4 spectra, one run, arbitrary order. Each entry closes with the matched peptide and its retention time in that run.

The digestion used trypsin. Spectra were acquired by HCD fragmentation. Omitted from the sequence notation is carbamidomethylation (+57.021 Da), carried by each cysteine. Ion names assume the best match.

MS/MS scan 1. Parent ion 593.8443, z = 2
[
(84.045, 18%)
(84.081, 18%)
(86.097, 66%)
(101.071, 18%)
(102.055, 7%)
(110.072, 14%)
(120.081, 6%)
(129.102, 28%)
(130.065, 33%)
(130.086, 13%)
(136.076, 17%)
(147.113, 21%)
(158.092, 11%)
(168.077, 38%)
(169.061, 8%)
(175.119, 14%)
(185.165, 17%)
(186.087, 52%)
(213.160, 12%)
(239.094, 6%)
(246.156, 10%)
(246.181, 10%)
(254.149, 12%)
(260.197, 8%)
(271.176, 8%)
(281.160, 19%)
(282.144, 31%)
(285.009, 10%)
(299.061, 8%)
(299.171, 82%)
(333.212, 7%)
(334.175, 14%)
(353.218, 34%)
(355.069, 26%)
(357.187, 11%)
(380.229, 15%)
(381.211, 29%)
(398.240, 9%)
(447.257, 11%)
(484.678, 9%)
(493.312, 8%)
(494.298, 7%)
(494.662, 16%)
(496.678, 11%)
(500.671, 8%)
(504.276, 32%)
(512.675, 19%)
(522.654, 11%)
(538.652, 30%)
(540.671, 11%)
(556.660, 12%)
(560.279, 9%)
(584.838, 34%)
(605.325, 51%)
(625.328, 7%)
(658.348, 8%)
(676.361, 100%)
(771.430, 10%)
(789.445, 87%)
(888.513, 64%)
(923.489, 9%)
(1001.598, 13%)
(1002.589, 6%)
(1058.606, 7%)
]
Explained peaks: y1+ +K = 147.113, y2+ +V = 246.181, y3+ +S = 333.212, y5+ +GG = 447.257, y6+ +G = 504.276, y7+ +T = 605.325, y8+ +A = 676.361, y9+ +L = 789.445, y10+ +V = 888.513, y11+ +I = 1001.598, b2+ +QG = 186.087, b3+ +I = 299.171, b4+ +V = 398.240, y1-H2O+ = 129.102, y1-NH3+ = 130.086, y8-H2O+ = 658.348, y9-H2O+ = 771.430, b2-H2O+ = 168.077, b2-NH3+ = 169.061, b3-H2O+ = 281.160, b3-NH3+ = 282.144, b4-H2O+ = 380.229, b4-NH3+ = 381.211, b5-H2O+ = 493.312, b5-NH3+ = 494.298, b11-H2O+ = 923.489, a1+ = 101.071, a2+ = 158.092, a3+ = 271.176, precursor-H2O++ = 584.838, int(IV-CO) = 185.165, int(IV) = 213.160, imm. Q-NH3 = 84.045, imm. K-NH3 = 84.081, imm. L/I = 86.097
Peptide matches:
1. QGIVLATGGGSVK | 0.99
Retention time: 25.4 min

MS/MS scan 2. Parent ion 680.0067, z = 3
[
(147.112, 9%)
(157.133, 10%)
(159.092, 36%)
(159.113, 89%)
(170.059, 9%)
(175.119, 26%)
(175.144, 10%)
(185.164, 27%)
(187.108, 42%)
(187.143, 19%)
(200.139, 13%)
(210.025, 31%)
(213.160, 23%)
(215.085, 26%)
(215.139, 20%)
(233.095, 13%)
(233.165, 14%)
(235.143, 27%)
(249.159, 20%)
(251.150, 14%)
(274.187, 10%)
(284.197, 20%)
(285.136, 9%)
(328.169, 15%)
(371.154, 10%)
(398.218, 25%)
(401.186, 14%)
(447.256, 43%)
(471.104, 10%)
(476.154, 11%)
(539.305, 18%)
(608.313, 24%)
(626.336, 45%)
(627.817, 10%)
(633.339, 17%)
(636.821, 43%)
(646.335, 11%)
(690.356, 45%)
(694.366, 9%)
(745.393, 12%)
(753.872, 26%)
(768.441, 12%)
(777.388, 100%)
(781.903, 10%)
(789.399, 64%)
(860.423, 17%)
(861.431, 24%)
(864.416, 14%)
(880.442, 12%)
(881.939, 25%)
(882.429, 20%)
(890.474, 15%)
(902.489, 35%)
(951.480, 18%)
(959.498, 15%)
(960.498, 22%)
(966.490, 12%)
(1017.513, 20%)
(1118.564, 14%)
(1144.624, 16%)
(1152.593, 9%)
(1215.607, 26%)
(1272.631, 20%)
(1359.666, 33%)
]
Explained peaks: y1+ +R = 175.119, y2+ +V = 274.187, y4+ +HQ = 539.305, y5+ +S = 626.336, y6+ +Y = 789.399, y7+ +I = 902.489, y8+ +D = 1017.513, y9+ +T = 1118.564, y10+ +P = 1215.607, y10++ = 608.313, y11+ +G = 1272.631, y11++ = 636.821, y12+ +S = 1359.666, y13++ +F = 753.872, b2+ +SV = 187.108, y11-H2O++ = 627.817, b4-H2O+ = 401.186, a2+ = 159.113, int(GPTD) = 371.154
Peptide matches:
1. SVMTLFSGPTDIYSHQVR | 0.99
Retention time: 45.5 min

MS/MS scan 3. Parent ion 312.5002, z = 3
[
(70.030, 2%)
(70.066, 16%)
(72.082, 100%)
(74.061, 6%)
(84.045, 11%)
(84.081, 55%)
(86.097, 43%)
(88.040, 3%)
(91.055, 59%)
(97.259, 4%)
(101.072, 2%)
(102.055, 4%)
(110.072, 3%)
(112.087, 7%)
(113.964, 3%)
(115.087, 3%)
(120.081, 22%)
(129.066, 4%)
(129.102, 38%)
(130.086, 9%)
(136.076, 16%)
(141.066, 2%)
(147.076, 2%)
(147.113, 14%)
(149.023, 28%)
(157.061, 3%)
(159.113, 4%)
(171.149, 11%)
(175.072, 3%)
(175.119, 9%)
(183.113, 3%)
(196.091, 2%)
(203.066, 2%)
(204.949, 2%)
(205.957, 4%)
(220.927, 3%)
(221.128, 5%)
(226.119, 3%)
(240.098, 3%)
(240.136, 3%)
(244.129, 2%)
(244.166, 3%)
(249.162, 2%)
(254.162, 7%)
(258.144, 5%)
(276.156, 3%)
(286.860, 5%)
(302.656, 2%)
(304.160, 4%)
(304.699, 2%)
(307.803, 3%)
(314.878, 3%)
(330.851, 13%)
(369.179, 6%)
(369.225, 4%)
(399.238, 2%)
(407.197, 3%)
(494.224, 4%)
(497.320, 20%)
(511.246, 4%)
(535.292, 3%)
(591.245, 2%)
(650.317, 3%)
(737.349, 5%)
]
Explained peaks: y1+ +K = 147.113, y1++ = 74.061, y2+ +E = 276.156, y3+ +M = 407.197, y4+ +K = 535.292, y5+ +D = 650.317, y6+ +S = 737.349, y6++ = 369.179, y1-H2O+ = 129.102, y1-NH3+ = 130.086, y2-H2O+ = 258.144, a2+ = 171.149, imm. V = 72.082, imm. E-H2O = 84.045, imm. K-NH3 = 84.081, imm. D = 88.040, imm. E = 102.055
Peptide matches:
1. VVSDKMEK | 0.99
Retention time: 10.0 min

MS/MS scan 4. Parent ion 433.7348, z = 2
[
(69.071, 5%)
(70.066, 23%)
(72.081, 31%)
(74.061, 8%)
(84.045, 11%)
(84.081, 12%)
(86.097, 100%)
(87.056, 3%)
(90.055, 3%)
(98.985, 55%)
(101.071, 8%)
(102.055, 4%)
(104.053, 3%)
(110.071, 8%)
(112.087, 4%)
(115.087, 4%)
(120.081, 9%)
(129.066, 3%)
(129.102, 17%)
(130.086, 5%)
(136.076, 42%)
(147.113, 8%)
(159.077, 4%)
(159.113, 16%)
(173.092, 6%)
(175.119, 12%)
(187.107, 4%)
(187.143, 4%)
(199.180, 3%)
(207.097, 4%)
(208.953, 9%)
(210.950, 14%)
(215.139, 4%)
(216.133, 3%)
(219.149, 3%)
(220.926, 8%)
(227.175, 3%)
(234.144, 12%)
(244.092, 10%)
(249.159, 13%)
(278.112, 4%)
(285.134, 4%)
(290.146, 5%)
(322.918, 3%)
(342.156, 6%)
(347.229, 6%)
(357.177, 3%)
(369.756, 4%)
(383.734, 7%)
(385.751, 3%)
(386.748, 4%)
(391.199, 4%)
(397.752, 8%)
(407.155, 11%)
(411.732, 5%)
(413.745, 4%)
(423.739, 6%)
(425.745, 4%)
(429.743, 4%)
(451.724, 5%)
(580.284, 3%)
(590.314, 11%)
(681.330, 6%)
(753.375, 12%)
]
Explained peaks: y1+ +K = 147.113, y2+ +S = 234.144, y3+ +I = 347.229, y5+ +NE = 590.314, y6+ +Y = 753.375, b3+ +IYN = 391.199, y1-H2O+ = 129.102, y1-NH3+ = 130.086, y2-H2O+ = 216.133, a2+ = 249.159, int(NEI) = 357.177, int(YNE) = 407.155, imm. E-H2O = 84.045, imm. K-NH3 = 84.081, imm. L/I = 86.097, imm. N = 87.056, imm. E = 102.055, imm. Y = 136.076
Peptide matches:
1. IYNEISK | 0.99
Retention time: 17.1 min